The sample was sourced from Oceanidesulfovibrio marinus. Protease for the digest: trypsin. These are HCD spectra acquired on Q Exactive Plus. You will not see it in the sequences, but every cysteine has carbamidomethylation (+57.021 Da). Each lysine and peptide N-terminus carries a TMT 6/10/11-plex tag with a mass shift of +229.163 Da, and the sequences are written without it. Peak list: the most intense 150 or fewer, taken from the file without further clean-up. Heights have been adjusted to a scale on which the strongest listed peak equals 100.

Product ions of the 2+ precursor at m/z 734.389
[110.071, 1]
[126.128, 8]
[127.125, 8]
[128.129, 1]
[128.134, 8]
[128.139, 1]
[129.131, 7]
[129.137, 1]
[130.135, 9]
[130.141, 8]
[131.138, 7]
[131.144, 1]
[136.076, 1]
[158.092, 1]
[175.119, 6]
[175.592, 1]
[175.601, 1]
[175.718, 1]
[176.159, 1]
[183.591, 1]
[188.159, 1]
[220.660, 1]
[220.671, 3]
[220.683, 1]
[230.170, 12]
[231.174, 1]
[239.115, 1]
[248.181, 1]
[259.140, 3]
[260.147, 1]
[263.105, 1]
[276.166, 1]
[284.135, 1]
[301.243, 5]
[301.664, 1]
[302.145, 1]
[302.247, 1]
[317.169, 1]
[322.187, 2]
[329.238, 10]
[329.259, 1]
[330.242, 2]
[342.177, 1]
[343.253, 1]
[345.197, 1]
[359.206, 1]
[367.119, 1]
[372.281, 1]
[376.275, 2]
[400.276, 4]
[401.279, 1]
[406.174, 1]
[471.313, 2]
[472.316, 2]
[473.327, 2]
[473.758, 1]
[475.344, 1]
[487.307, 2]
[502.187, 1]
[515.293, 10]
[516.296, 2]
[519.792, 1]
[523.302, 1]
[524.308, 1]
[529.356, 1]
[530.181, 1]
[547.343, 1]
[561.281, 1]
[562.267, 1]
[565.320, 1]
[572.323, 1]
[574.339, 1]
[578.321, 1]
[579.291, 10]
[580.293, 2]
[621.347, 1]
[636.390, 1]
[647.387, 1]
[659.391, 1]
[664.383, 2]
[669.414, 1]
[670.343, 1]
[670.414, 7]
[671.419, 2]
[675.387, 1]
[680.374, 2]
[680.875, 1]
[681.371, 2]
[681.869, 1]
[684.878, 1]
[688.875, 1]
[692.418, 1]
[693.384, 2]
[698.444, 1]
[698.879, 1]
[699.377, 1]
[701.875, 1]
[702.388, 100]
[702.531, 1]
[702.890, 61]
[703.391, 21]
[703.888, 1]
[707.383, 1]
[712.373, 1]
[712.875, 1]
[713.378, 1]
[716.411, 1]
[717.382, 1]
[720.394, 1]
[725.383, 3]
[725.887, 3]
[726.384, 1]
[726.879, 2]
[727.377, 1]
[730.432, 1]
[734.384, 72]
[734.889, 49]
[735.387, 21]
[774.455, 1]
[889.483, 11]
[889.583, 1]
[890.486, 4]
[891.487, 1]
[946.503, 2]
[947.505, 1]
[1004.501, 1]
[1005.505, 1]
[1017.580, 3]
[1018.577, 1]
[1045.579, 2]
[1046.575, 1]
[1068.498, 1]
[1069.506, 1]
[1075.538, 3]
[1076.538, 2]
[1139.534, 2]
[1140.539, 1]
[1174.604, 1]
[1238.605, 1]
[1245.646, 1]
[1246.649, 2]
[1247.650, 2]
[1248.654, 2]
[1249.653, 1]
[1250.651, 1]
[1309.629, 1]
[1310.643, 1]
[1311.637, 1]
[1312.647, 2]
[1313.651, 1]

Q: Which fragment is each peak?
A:
175.119 → y1
276.166 → y2
579.291 → y5
1068.498 → y10
1139.534 → y11
329.238 → b1
400.276 → b2
487.307 → b3
574.339 → b4
675.387 → b5
774.455 → b6
889.483 → b7
946.503 → b8
1045.579 → b9
158.092 → y1-17
259.140 → y2-17
359.206 → y3-64
406.174 → y3-17
515.293 → y5-64
561.281 → y5-18
562.267 → y5-17
1004.501 → y10-64
1075.538 → y11-64
1174.604 → b10-18
301.243 → a1
372.281 → a2
1017.580 → a9
702.388 → precursor-64^2
725.383 → precursor-18^2
734.384 → precursor^2
230.170 → whole tag
126.128 → tag reporter
127.125 → tag reporter
128.129 → tag reporter
128.134 → tag reporter
128.139 → tag reporter
129.131 → tag reporter
129.137 → tag reporter
130.135 → tag reporter
130.141 → tag reporter
131.138 → tag reporter
131.144 → tag reporter
231.174 → whole tag iso1
302.247 → a1 iso1
330.242 → b1 iso1
401.279 → b2 iso1
516.296 → y5-64 iso1
580.293 → y5 iso1
702.890 → precursor-64^2 iso1
703.391 → precursor-64^2 iso2
703.888 → precursor-64^2 iso3
725.887 → precursor-18^2 iso1
726.384 → precursor-18^2 iso2
726.879 → precursor-18^2 iso3
734.889 → precursor^2 iso1
735.387 → precursor^2 iso2
890.486 → b7 iso1
891.487 → b7 iso2
947.505 → b8 iso1
1005.505 → y10-64 iso1
1018.577 → a9 iso1
1046.575 → b9 iso1
1069.506 → y10 iso1
1076.538 → y11-64 iso1
1140.539 → y11 iso1

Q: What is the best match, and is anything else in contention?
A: VASSTVDGVM(+15.99)TR
Posterior probability: 0.99

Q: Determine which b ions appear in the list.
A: b1, b2, b3, b4, b5, b6, b7, b8 and b9.